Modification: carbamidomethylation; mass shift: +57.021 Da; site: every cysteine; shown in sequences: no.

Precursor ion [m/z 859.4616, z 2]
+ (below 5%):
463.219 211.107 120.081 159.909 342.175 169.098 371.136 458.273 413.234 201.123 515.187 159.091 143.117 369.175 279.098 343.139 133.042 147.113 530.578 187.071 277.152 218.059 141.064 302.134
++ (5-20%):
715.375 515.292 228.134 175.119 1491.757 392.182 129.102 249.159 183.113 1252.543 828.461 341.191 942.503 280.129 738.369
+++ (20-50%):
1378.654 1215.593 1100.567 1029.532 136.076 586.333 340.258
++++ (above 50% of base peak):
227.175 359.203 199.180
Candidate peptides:
1. ILLMDNNKLNSLDSK - 90%
Formula: C73H128N20O25S; Theoretical neutral mass: 1716.9080 Da; Intensity explained: 40%; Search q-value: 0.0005; From protein: Leucine-rich repeat transmembrane neuronal protein 2 (LRRTM2, O43300); Precursor neutral mass: 1716.909 Da
Peaks accounted for:
147.113  y1
1378.654  y12
1491.757  y13
227.175  b2
340.258  b3
586.333  b5
942.503  b8
129.102  y1-18
199.180  a2

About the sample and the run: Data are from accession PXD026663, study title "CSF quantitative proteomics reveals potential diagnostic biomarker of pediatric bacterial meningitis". The specimen is from Homo sapiens. Sample conditions: material: cerebrospinal fluid. Proteolytic enzyme: trypsin. Spectra from Q Exactive. These are deconvoluted peaks, so an ion of higher charge, the precursor included, can appear at its 1+ m/z.